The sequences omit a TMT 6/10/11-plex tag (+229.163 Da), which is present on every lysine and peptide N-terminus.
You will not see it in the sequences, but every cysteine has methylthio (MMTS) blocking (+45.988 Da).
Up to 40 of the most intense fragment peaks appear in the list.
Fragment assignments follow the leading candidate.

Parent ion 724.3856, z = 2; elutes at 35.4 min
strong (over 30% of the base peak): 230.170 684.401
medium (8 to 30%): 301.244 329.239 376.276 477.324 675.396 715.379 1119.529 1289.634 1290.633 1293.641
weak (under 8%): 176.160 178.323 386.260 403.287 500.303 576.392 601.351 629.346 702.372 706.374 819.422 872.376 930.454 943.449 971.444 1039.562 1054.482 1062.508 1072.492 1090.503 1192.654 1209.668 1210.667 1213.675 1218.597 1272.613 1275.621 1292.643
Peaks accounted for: y1 +K at 376.28; y2 +T at 477.32; y3 +V at 576.39; y4 +Y(ph) at 819.42; y6 +NE at 1062.51; y7 +G at 1119.53; b1 +V at 329.24; b2 +G at 386.26; b3 +N at 500.30; b4 +E at 629.35; b5 +Y(ph) at 872.38; b6 +V at 971.44; b7 +T at 1072.49; y5-H2O at 930.45; b7-H2O at 1054.48; a1 at 301.24; a4 at 601.35; a6 at 943.45; precursor-H3PO4(2+) at 675.40; precursor-H2O(2+) at 715.38; intact tag at 230.17
Ranking: {"VGNEY(ph)VTK": "99%"}
Molecular formula: C56[13C]8H105N12[15N]2O21P
Precursor mass error: +2.8 ppm
Backbone bonds with an ion: 7 of 7
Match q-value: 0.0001
Measured neutral mass: 1446.757 Da
Order not shown by the fragments: none

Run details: The biological source of the sample is Mus musculus. Sample conditions: strain: C57BL/6J; material: quadriceps muscle; extract: TiO2 phosphopeptide enrichment (acetyl-lysine flow-through); sex: male; mixed groups: young, aged, aged + Corylin, pooled reference. The digest was prepared with trypsin. Instrument for these spectra: Orbitrap Fusion Lumos.